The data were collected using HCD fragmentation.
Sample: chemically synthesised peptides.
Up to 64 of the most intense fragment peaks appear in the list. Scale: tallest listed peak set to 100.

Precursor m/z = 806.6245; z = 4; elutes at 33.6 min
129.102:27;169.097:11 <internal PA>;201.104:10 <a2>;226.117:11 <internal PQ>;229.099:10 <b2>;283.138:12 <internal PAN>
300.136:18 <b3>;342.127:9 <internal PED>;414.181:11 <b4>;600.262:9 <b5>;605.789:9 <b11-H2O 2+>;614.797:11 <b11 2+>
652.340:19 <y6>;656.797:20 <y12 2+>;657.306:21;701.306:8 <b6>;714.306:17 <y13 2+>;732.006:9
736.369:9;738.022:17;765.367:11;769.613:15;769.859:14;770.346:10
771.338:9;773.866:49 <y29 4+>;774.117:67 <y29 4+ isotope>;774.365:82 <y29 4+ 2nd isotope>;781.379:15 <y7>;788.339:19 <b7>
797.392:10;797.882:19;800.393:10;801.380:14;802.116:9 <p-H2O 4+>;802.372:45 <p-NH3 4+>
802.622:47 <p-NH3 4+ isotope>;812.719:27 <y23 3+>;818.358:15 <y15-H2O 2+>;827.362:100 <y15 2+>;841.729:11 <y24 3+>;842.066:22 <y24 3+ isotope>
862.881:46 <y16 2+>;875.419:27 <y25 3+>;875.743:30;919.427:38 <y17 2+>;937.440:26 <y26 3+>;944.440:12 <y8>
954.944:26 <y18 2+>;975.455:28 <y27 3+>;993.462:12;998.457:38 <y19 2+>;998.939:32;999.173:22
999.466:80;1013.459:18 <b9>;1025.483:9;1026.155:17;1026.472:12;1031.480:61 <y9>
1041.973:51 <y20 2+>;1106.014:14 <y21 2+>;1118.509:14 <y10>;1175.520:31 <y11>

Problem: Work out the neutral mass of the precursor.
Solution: 3222.469 Da; that is (m/z − 1.00728) times 4.

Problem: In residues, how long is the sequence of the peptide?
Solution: Peptide length = 30 residues.

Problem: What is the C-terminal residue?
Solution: Arginine [R].

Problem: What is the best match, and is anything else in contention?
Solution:
- MPANWTSPQKSSALAPEDHGSSYEGSVSFR | 0.99